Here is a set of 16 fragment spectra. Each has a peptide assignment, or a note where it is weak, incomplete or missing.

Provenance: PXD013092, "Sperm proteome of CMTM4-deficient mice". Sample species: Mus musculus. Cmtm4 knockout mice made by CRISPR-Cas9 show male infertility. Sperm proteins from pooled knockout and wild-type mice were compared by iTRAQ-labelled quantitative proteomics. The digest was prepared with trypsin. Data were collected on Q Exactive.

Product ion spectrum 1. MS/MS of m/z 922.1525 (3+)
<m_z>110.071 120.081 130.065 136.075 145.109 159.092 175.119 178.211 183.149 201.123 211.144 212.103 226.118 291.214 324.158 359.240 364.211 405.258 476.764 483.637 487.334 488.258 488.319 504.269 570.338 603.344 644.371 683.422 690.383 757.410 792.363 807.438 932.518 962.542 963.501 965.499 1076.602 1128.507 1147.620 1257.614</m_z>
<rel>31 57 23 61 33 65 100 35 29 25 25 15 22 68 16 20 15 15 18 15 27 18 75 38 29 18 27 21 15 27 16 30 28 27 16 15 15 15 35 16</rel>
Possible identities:
1. (+144.10)-GPSIALDTAC(+57.02)SSSLLALQNAYQAIR [fairly confident]
Monoisotopic mass: 2763.4347 Da
Protein's organism: Mus musculus
Measured neutral mass: 2763.436 Da
Peaks accounted for: 175.119 y1, 359.240 y3, 963.501 y8, 1147.620 y10, 570.338 b5, 683.422 b6, 136.075 immonium Y, 145.109 intact tag

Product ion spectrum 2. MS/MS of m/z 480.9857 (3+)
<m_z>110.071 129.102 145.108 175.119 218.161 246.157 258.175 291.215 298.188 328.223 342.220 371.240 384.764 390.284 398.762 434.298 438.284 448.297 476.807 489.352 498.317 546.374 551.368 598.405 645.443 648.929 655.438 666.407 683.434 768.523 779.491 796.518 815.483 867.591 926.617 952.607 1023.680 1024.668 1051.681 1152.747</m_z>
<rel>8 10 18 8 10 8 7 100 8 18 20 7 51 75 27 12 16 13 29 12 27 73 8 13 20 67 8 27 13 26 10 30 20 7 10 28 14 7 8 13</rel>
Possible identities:
1. (+144.10)-TLRPALVGVVK(+144.10) [confident]
Monoisotopic mass: 1439.9432 Da
Protein's organism: Mus musculus
Measured neutral mass: 1439.935 Da
Peaks accounted for: 291.215 y1, 390.284 y2, 489.352 y3, 546.374 y4, 645.443 y5, 926.617 y8, 598.405 y10²⁺, 246.157 b1, 258.175 b3²⁺, 683.434 b5, 342.220 b5²⁺, 796.518 b6, 398.762 b6²⁺, 448.297 b7²⁺, 952.607 b8, 476.807 b8²⁺, 1051.681 b9, 498.317 b3-NH3, 298.188 b4-NH3²⁺, 666.407 b5-NH3, 779.491 b6-NH3, 218.161 a1, 655.438 a5, 768.523 a6, 1023.680 a9, 438.284 internal LRPA, 145.108 intact tag

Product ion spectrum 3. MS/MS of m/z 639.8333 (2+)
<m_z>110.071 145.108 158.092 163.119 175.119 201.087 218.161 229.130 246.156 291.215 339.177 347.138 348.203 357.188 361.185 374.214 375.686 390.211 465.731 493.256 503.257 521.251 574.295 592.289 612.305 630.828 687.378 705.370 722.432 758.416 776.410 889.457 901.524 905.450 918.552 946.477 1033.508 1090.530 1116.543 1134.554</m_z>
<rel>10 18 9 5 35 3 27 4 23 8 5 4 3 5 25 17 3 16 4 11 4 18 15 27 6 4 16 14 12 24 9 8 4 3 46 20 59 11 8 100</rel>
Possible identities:
1. (+144.10)-TAGAEVMTAQR [fairly confident]
2. (+144.10)-TAGEAVMTAQR [doubtful]
Monoisotopic mass: 1277.6520 Da
Protein's organism: Mus musculus
Measured neutral mass: 1277.652 Da
Peaks accounted for (best match): 175.119 y1, 705.370 y6, 1033.508 y10, 246.156 b1, 374.214 b3, 574.295 b5, 905.450 b8, 158.092 y1-NH3, 357.188 y3-NH3, 218.161 a1, 630.828 parent-H2O²⁺, 145.108 intact tag

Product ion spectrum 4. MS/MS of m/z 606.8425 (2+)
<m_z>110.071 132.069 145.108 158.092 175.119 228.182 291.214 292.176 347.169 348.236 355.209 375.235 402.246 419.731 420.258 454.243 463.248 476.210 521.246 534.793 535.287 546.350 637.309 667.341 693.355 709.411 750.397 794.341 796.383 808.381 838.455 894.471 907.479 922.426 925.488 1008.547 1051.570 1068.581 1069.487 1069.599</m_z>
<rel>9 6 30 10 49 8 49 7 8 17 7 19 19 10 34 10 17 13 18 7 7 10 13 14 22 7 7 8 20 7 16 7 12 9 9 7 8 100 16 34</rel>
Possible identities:
1. (+144.10)-K(+144.10)EYESLR [confident]
Monoisotopic mass: 1211.6754 Da
Protein's organism: Mus musculus
Measured neutral mass: 1211.670 Da
Peaks accounted for: 175.119 y1, 375.235 y3, 667.341 y5, 796.383 y6, 546.350 b2, 709.411 b3, 838.455 b4, 419.731 b4²⁺, 925.488 b5, 463.248 b5²⁺, 158.092 y1-NH3, 907.479 b5-H2O, 454.243 b5-H2O²⁺, 145.108 intact tag

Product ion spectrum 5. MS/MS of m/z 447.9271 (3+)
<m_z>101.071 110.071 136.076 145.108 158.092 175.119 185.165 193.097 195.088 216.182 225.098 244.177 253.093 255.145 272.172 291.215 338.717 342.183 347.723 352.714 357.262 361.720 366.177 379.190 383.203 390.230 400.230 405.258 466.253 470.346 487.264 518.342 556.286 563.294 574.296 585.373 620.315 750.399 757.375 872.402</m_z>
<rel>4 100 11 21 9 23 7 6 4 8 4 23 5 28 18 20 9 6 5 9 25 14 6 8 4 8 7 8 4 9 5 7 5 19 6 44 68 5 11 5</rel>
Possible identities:
1. (+144.10)-VIINHGYQPR selected as M+1 [fairly confident]
2. (+144.10)-NVESHLLNK(+144.10) [doubtful]
Monoisotopic mass: 1339.7483 Da
Measured neutral mass: 1340.759 Da (M+1 peak)
Peaks accounted for (best match): 175.119 y1, 272.172 y2, 400.230 y3, 563.294 y4, 620.315 y5, 757.375 y6, 379.190 y6²⁺, 244.177 b1, 357.262 b2, 470.346 b3, 158.092 y1-NH3, 255.145 y2-NH3, 383.203 y3-NH3, 352.714 b5-NH3²⁺, 216.182 a1, 195.088 internal HG, 101.071 immonium Q, 110.071 immonium H, 136.076 immonium Y, 145.108 intact tag

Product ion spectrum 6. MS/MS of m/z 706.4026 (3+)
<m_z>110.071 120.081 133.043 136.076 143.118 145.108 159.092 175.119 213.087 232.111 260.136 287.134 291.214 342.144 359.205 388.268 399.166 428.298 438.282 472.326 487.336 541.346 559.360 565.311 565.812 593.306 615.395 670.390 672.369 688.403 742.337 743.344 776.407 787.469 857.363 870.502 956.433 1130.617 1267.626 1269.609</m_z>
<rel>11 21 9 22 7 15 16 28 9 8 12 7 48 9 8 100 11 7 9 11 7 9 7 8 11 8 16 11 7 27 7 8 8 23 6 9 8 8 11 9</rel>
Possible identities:
1. (+144.10)-LTLSEVTGQGLC(+57.02)VGAVPK(+144.10) [confident]
Monoisotopic mass: 2116.1806 Da
Measured neutral mass: 2116.186 Da
Peaks accounted for: 291.214 y1, 388.268 y2, 487.336 y3, 615.395 y5, 472.326 b3, 559.360 b4, 688.403 b5, 787.469 b6, 1130.617 b10, 541.346 b4-H2O, 670.390 b5-H2O, 870.502 b7-H2O, 287.134 internal TGQ, 133.043 immonium C(cam), 145.108 intact tag

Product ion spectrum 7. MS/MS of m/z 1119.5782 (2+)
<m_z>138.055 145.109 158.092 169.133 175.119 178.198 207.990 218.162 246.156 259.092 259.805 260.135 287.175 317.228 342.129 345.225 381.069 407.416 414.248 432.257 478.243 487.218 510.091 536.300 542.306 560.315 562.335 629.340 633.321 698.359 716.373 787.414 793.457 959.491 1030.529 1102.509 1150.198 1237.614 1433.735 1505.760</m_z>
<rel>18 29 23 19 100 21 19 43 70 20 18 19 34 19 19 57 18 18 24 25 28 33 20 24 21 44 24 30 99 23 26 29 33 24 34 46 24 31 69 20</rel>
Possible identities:
1. (+144.10)-TVSQSSAPVWEESASFLIR [fairly confident]
Monoisotopic mass: 2237.1450 Da
Protein's organism: Mus musculus
Measured neutral mass: 2237.142 Da
Peaks accounted for: 175.119 y1, 793.457 y7, 1237.614 y10, 1433.735 y12, 246.156 b1, 345.225 b2, 432.257 b3, 560.315 b4, 158.092 y1-NH3, 414.248 b3-H2O, 542.306 b4-H2O, 629.340 b5-H2O, 716.373 b6-H2O, 787.414 b7-H2O, 218.162 a1, 317.228 a2, 259.092 internal EE, 145.109 intact tag

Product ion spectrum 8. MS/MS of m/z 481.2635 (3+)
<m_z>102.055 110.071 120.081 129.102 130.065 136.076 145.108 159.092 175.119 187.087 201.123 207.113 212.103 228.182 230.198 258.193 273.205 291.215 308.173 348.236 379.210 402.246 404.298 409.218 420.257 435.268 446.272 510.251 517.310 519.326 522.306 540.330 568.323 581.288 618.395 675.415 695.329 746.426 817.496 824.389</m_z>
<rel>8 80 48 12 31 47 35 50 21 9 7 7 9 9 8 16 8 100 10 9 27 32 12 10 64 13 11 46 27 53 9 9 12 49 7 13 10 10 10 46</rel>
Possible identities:
1. (+144.10)-YAMAWGVVEK(+144.10) [confident]
Monoisotopic mass: 1440.7679 Da
Protein's organism: Mus musculus
Measured neutral mass: 1440.769 Da
Peaks accounted for: 291.215 y1, 420.257 y2, 519.326 y3, 618.395 y4, 675.415 y5, 308.173 b1, 379.210 b2, 510.251 b3, 581.288 b4, 824.389 b6, 273.205 y1-H2O, 402.246 y2-H2O, 102.055 immonium E, 136.076 immonium Y, 159.092 immonium W, 145.108 intact tag

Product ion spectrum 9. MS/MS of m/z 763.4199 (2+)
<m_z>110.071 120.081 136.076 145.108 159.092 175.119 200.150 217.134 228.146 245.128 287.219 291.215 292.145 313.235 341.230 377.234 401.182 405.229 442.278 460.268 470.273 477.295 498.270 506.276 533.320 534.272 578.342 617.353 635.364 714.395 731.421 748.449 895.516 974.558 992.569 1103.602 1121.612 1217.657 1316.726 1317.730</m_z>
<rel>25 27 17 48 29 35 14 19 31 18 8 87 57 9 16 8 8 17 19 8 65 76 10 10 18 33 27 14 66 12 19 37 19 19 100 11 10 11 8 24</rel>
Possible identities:
1. (+144.10)-M(+15.99)IEPFLGTWK(+144.10) [confident]
Monoisotopic mass: 1524.8254 Da
Measured neutral mass: 1524.825 Da
Peaks accounted for: 291.215 y1, 477.295 y2, 578.342 y3, 635.364 y4, 748.449 y5, 895.516 y6, 992.569 y7, 1121.612 y8, 292.145 b1, 405.229 b2, 534.272 b3, 460.268 y2-NH3, 617.353 y4-H2O, 731.421 y5-NH3, 974.558 y7-H2O, 1103.602 y8-H2O, 341.230 b2-CH4SO, 470.273 b3-CH4SO, 714.395 b5-CH4SO, 377.234 a2, 506.276 a3, 217.134 internal PF-CO, 245.128 internal PF, 120.081 immonium F, 159.092 immonium W, 145.108 intact tag

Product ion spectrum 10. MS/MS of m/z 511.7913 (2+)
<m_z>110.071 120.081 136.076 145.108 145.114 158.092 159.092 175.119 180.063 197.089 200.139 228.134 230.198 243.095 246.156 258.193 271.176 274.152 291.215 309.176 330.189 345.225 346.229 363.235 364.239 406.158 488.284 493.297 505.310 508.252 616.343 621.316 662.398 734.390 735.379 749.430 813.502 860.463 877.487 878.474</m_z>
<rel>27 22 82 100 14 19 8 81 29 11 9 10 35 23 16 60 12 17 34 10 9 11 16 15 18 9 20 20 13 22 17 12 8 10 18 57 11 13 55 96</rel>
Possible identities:
1. (+144.10)-ESFLNLR [confident]
Monoisotopic mass: 1021.5678 Da
Protein's organism: Mus musculus
Measured neutral mass: 1021.568 Da
Peaks accounted for: 175.119 y1, 662.398 y5, 749.430 y6, 274.152 b1, 508.252 b3, 735.379 b5, 158.092 y1-NH3, 271.176 y2-NH3, 246.156 a1, 488.284 internal FLNL, 120.081 immonium F, 145.108 intact tag

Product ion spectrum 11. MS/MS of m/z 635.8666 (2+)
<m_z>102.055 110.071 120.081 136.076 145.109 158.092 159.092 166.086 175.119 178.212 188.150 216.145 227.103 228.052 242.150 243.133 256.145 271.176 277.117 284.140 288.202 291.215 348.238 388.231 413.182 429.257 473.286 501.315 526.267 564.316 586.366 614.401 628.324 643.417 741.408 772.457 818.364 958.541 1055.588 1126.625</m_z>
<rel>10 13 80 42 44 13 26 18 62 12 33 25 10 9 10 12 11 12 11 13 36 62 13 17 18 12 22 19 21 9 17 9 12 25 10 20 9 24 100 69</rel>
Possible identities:
1. (+144.10)-APWELLELR [confident]
Monoisotopic mass: 1269.7203 Da
Protein's organism: Mus musculus
Measured neutral mass: 1269.719 Da
Peaks accounted for: 175.119 y1, 288.202 y2, 643.417 y5, 772.457 y6, 958.541 y7, 1055.588 y8, 216.145 b1, 628.324 b4, 741.408 b5, 158.092 y1-NH3, 271.176 y2-NH3, 188.150 a1, 243.133 internal EL, 256.145 internal PW-CO, 284.140 internal PW, 413.182 internal PWE, 526.267 internal PWEL, 102.055 immonium E, 159.092 immonium W, 145.109 intact tag

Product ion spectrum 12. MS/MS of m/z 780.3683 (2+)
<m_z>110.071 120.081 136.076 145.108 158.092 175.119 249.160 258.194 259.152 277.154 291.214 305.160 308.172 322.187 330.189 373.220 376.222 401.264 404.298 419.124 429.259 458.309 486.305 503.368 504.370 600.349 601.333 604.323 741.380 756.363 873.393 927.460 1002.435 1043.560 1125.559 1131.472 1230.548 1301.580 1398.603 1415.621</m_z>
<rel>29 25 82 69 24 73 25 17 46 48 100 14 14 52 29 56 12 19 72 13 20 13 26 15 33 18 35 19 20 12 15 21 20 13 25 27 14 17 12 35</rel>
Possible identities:
1. (+144.10)-NAVEEC(+57.02)VYEFR [confident]
Monoisotopic mass: 1558.7208 Da
Protein's organism: Mus musculus
Measured neutral mass: 1558.722 Da
Peaks accounted for: 175.119 y1, 322.187 y2, 873.393 y6, 1002.435 y7, 1131.472 y8, 1230.548 y9, 1301.580 y10, 259.152 b1, 330.189 b2, 429.259 b3, 158.092 y1-NH3, 305.160 y2-NH3, 401.264 a3, 419.124 internal EEC(+57.02), 120.081 immonium F, 136.076 immonium Y, 145.108 intact tag

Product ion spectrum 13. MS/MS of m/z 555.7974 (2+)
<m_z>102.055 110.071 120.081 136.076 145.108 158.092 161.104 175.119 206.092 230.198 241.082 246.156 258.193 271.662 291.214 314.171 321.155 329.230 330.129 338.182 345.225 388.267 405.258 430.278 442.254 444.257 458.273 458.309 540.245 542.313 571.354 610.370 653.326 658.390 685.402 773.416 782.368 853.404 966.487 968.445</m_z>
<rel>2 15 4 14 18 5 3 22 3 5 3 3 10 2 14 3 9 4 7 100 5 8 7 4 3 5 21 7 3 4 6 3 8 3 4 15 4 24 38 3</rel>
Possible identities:
1. (+144.10)-LAELSDYR [confident]
Monoisotopic mass: 1109.5839 Da
Protein's organism: Mus musculus
Measured neutral mass: 1109.580 Da
Peaks accounted for: 175.119 y1, 338.182 y2, 540.245 y4, 653.326 y5, 782.368 y6, 853.404 y7, 258.193 b1, 329.230 b2, 458.273 b3, 571.354 b4, 658.390 b5, 773.416 b6, 158.092 y1-NH3, 321.155 y2-NH3, 230.198 a1, 430.278 a3, 314.171 internal AEL, 102.055 immonium E, 136.076 immonium Y, 145.108 intact tag

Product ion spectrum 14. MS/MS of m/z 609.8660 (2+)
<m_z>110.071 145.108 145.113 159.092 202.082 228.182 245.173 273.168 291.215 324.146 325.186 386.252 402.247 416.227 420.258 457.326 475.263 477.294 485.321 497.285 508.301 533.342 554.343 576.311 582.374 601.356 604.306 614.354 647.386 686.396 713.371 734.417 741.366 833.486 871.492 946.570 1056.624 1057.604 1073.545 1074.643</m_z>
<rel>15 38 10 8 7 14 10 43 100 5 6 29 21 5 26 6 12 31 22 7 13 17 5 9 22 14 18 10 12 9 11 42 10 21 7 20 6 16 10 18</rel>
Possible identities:
1. (+144.10)-QIVSNLEK(+144.10) [tentative]
2. (+144.10)-QLVSNLEK(+144.10) [tentative]
Measured neutral mass: 1217.717 Da
Peaks accounted for (best match): 291.215 y1, 420.258 y2, 533.342 y3, 647.386 y4, 734.417 y5, 833.486 y6, 946.570 y7, 273.168 b1, 386.252 b2, 485.321 b3, 686.396 b5, 402.247 y2-H2O, 554.343 b4-H2O, 245.173 a1, 457.326 a3, 601.356 parent-NH3²⁺, 202.082 internal SN, 145.108 intact tag

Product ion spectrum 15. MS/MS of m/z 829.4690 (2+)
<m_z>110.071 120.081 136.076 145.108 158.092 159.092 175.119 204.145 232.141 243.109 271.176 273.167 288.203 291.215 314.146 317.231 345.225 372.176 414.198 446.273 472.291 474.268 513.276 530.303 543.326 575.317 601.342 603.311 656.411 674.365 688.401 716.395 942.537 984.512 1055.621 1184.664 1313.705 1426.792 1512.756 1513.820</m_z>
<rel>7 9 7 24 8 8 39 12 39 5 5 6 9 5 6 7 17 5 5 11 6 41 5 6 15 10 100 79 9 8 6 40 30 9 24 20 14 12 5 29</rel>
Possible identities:
1. (+144.10)-SLEELLLDANQLR [confident]
Monoisotopic mass: 1656.9168 Da
Measured neutral mass: 1656.923 Da
Peaks accounted for: 175.119 y1, 288.203 y2, 530.303 y4, 601.342 y5, 942.537 y8, 1055.621 y9, 1184.664 y10, 1313.705 y11, 1426.792 y12, 232.141 b1, 345.225 b2, 474.268 b3, 603.311 b4, 716.395 b5, 158.092 y1-NH3, 271.176 y2-NH3, 513.276 y4-NH3, 204.145 a1, 317.231 a2, 446.273 a3, 575.317 a4, 688.401 a5, 243.109 internal NQ, 314.146 internal ANQ, 372.176 internal LEE, 414.198 internal LDAN, 145.108 intact tag

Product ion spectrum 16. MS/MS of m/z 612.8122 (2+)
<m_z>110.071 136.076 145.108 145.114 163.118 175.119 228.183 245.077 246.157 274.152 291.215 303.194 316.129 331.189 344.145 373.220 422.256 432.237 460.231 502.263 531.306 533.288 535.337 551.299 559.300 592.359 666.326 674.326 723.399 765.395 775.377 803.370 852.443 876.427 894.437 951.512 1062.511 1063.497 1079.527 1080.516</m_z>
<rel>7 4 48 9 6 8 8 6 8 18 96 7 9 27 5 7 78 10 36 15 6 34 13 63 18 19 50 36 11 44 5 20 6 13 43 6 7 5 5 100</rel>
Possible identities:
1. (+144.10)-WEVDEMK(+144.10) [confident]
Monoisotopic mass: 1223.6100 Da
Protein's organism: Mus musculus
Measured neutral mass: 1223.610 Da
Peaks accounted for: 291.215 y1, 422.256 y2, 551.299 y3, 666.326 y4, 765.395 y5, 894.437 y6, 331.189 b1, 460.231 b2, 559.300 b3, 674.326 b4, 803.370 b5, 533.288 y3-H2O, 876.427 y6-H2O, 303.194 a1, 432.237 a2, 531.306 a3, 775.377 a5, 245.077 internal DE, 344.145 internal EVD, 145.108 intact tag